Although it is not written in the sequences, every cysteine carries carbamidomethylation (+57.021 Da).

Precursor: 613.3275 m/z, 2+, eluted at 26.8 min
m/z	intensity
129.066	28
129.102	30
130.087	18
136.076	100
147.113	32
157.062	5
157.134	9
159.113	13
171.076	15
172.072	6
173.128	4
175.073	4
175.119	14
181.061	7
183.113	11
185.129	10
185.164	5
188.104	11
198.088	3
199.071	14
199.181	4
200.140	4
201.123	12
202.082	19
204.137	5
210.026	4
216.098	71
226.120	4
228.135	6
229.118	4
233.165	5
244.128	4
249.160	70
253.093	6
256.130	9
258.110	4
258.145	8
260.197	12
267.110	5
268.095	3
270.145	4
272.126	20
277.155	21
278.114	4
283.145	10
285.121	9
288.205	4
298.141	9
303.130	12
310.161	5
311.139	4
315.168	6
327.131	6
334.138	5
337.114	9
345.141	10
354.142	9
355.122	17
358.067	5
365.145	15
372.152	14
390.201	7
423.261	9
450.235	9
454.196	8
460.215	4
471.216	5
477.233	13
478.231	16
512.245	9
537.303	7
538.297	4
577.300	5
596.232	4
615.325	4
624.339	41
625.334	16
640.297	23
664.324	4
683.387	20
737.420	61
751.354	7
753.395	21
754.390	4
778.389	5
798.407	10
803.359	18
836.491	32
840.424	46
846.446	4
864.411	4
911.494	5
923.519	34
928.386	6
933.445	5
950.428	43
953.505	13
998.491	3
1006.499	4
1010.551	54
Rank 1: TNSSVISNYIK
Chance of being right: 99%
Next best: nothing close
Error: +4.4 ppm
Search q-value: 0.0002
Neutral mass: 1224.640 Da
Order taken from the database: T1-N2
What each peak is: imm(Y) = 136.076 | b2 = 216.098 | y6 = 737.420 | y9 = 1010.551 | y5 = 624.339 | y8 = 923.519 | y1 = 147.113 | y7 = 836.491 | y1-H2O = 129.102 | y1-NH3 = 130.087 | ISNY internal = 478.231 | SNY internal = 365.145 | b4-H2O = 372.152 | b2-NH3 = 199.071 | y2 = 260.197 | b3 = 303.130 | a2 = 188.104 | y3 = 423.261 | b3-H2O = 285.121 | y4 = 537.303 | ISN internal = 315.168 | b5-H2O = 471.216 | b2-H2O = 198.088
Likely interfering peptide: YIFYYSNEK/2 at m/z 613.79, with b2 = 277.155 | y3 = 390.201 | y4 = 477.233 | y5 = 640.297 | y6 = 803.359 | y7 = 950.428

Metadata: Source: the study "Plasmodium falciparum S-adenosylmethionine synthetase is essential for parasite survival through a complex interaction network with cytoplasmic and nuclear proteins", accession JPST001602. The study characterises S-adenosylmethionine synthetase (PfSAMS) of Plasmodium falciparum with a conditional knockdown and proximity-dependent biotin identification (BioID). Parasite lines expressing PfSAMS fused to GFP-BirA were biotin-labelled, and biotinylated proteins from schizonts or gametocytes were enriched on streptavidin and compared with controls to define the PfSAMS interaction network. Experimental condition: organism: Plasmodium falciparum; strain: NF54; extract: streptavidin pull-down of biotinylated proteins; method: nanoLC-MS/MS Orbitrap Exploris 480 DDA positive mode. The peptides come from proteins digested with trypsin. For these spectra the fragmentation method was HCD.